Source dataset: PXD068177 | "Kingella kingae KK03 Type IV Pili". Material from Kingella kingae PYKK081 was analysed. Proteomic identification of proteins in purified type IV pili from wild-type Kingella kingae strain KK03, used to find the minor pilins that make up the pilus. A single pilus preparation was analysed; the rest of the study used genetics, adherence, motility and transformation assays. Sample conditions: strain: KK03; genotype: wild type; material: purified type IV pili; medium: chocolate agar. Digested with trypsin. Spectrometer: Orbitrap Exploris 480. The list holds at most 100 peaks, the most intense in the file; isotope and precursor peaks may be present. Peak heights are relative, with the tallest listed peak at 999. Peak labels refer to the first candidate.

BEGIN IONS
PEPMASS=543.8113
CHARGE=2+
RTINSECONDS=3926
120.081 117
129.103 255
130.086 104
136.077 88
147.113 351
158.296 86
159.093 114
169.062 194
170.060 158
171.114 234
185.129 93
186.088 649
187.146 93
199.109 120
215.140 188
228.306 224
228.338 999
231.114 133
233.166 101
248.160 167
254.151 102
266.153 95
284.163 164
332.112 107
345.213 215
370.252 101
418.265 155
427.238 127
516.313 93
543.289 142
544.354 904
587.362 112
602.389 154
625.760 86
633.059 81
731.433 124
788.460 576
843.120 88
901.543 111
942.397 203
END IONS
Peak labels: y1 147.113 | y2 248.160 | y4 418.265 | y6 602.389 | y7 731.433 | y8 788.460 | y9 901.543 | b2 186.088 | y1-H2O 129.103 | y1-NH3 130.086 | b2-NH3 169.062
Proposed sequence: ANIGELAGITK
Chance of being right: 99%
Modified residues: none
Molecular formula: C47H83N13O16
Calculated monoisotopic mass: 1085.6081 Da
Bonds covered: 7 of 10
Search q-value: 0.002
Order not fixed by the main ion series: A1-N2, L6-A7, G8-I9